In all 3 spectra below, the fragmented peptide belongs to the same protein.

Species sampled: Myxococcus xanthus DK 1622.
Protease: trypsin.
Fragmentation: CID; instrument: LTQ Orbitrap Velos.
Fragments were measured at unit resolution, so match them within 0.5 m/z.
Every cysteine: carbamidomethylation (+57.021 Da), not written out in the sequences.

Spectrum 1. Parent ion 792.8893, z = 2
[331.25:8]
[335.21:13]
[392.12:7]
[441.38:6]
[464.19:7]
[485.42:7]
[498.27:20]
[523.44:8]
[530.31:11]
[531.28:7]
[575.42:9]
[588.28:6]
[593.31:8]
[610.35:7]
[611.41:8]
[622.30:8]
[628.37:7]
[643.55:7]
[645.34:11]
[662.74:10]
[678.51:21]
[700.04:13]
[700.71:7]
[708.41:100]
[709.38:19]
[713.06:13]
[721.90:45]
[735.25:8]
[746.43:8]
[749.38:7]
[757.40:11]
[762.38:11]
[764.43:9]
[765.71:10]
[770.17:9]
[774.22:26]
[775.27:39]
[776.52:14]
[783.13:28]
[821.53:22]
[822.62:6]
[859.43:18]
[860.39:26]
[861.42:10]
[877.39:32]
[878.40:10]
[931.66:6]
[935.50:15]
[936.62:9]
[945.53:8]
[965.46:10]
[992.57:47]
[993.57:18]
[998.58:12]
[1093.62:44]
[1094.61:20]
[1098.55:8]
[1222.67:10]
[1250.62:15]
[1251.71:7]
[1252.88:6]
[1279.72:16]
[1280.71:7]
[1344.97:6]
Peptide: AAYGETGNLPLYGMK
ID confidence: 99%
Assigned peaks:
m/z 335.21: y3
m/z 464.19: a5
m/z 498.27: y4
m/z 575.42: b6-H2O
m/z 611.41: y5
m/z 622.30: a7
m/z 708.41: y6
m/z 709.38: y6 isotope
m/z 713.06: y13-H2O²⁺
m/z 721.90: y13²⁺
m/z 746.43: b8-H2O
m/z 757.40: y14²⁺
m/z 764.43: b8
m/z 821.53: y7
m/z 822.62: y7 isotope
m/z 859.43: b9-H2O
m/z 860.39: b9-NH3
m/z 861.42: b9-NH3 isotope
m/z 877.39: b9
m/z 878.40: b9 isotope
m/z 935.50: y8
m/z 936.62: y8 isotope
m/z 992.57: y9
m/z 993.57: y9 isotope
m/z 1093.62: y10
m/z 1094.61: y10 isotope
m/z 1222.67: y11
m/z 1250.62: b12
m/z 1251.71: b12 isotope
m/z 1279.72: y12
m/z 1280.71: y12 isotope

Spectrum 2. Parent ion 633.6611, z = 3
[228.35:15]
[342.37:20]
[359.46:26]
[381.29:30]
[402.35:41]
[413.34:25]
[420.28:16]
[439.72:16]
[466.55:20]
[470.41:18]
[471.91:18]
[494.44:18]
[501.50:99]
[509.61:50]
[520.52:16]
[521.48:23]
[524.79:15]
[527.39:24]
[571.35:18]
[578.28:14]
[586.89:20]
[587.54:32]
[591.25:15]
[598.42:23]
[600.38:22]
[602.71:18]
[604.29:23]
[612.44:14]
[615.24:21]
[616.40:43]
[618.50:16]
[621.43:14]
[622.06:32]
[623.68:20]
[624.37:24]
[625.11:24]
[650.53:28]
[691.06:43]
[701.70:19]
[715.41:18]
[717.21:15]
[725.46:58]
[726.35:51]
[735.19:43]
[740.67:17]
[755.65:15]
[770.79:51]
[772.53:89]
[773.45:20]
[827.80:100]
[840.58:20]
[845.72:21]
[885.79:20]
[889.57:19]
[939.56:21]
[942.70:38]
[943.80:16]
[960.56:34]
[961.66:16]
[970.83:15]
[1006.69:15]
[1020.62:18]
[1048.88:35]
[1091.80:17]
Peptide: NLNAGQQNVDSGTVVNLR
ID confidence: 99%
Assigned peaks:
m/z 228.35: b2
m/z 402.35: y3
m/z 413.34: b4
m/z 470.41: b5 or b9²⁺
m/z 501.50: y4
m/z 571.35: b11²⁺
m/z 587.54: y11²⁺
m/z 598.42: b6
m/z 650.53: b13²⁺
m/z 691.06: b14-H2O²⁺
m/z 715.41: y13²⁺
m/z 840.58: b8
m/z 939.56: b9
m/z 960.56: y9
m/z 961.66: y9 isotope

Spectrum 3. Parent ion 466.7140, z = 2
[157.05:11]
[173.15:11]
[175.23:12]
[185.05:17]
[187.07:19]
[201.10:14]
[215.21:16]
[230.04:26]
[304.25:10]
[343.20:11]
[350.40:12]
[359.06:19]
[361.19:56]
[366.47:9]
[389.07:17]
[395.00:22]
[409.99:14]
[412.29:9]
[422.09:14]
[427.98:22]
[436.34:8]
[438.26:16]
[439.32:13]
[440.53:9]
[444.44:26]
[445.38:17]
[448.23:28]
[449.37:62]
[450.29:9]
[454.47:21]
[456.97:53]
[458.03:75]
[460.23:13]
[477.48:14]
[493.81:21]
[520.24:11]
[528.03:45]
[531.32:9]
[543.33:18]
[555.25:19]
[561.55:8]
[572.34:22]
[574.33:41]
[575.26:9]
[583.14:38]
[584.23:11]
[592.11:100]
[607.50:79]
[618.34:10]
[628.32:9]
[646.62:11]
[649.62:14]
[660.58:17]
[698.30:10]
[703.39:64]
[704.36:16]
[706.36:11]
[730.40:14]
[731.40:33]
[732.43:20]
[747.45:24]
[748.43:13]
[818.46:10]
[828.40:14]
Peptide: NDENVWR
ID confidence: 99%
Assigned peaks:
m/z 175.23: y1
m/z 230.04: b2
m/z 359.06: b3
m/z 361.19: y2
m/z 458.03: prec-H2O²⁺
m/z 460.23: y3
m/z 555.25: b5-NH3
m/z 574.33: y4
m/z 575.26: y4 isotope
m/z 703.39: y5
m/z 704.36: y5 isotope
m/z 818.46: y6

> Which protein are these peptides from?
TonB-dependent receptor (MXAN_4746, Q1D365).

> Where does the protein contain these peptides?
NDENVWR (424-430), NLNAGQQNVDSGTVVNLR (536-553), AAYGETGNLPLYGMK (623-637).

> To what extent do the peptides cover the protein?
4% of the protein: 40 of 956 residues.